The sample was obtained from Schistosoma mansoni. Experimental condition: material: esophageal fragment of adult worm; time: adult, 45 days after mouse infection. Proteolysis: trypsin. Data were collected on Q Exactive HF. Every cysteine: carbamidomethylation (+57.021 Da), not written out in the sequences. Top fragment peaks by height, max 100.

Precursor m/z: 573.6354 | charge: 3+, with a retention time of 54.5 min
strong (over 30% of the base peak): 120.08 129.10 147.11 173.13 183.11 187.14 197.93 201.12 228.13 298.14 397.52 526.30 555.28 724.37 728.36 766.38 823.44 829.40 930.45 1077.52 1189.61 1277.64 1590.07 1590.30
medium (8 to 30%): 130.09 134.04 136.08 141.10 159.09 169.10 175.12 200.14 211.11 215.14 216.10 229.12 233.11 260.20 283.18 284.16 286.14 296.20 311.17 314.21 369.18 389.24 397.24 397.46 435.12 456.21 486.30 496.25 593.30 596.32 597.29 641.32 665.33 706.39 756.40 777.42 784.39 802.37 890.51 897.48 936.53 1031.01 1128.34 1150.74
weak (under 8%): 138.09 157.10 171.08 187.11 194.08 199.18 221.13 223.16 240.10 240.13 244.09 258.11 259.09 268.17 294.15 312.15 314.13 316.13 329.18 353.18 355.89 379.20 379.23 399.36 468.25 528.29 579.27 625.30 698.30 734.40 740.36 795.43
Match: LNTLSLFTTSN(deam)HIEK
How sure: near certain
Alternatives: none
Calculated monoisotopic mass: 1717.8887 Da; Mass error: -2.5 ppm; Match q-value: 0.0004; Precursor neutral mass: 1717.884 Da; Order taken from the database: L1-N2, S5-L6, I13-E14
Peak labels: 930.45 -> y8; 1077.52 -> y9; 120.08 -> immonium F; 829.40 -> y7; 1277.64 -> y11; 129.10 -> y1-H2O; 147.11 -> y1; 526.30 -> y4; 228.13 -> b2; 728.36 -> y6; 130.09 -> y1-NH3; 211.11 -> b2-NH3; 311.17 -> b3-H2O; 296.20 -> internal LSL-H2O; 200.14 -> a2; 314.21 -> internal LSL; 641.32 -> y5; 389.24 -> y3; 329.18 -> b3; 312.15 -> b3-NH3